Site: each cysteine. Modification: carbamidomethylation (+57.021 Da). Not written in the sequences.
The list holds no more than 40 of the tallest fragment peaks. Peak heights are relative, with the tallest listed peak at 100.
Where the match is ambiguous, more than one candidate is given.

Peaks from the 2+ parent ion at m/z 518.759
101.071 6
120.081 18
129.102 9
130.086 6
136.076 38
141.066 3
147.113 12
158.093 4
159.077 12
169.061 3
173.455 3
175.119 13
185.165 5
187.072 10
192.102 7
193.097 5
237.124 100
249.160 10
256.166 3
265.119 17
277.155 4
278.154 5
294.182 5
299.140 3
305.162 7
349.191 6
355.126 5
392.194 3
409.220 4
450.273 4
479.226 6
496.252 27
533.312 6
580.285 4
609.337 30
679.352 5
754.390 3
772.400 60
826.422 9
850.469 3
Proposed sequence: TYYISSFR (confidence 0.99)
PTMs: none
Bond coverage: 5 of 7
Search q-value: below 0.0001
Protein: Lipoprotein (HMPREF0397_1348, D5RDR3)
Location: 243-250
Measured neutral mass: 1035.503 Da
Residues whose order the peaks leave open: T1-Y2, S6-F7
Peak identities: 120.081 is imm. F; 136.076 is imm. Y; 158.093 is y1-NH3; 175.119 is y1; 237.124 is a2; 249.160 is YI-CO internal; 265.119 is b2; 277.155 is YI internal; 305.162 is y2-NH3; 392.194 is y3-NH3; 409.220 is y3; 479.226 is y4-NH3; 496.252 is y4; 609.337 is y5; 754.390 is y6-H2O; 772.400 is y6

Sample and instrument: The analysed material came from Fusobacterium nucleatum subsp. nucleatum ATCC 23726. Conditions of this sample: strain: ATCC 23726; material: cells; genome: NZ_CP028109.1. Proteins were digested with trypsin. Acquired on Orbitrap Fusion with HCD.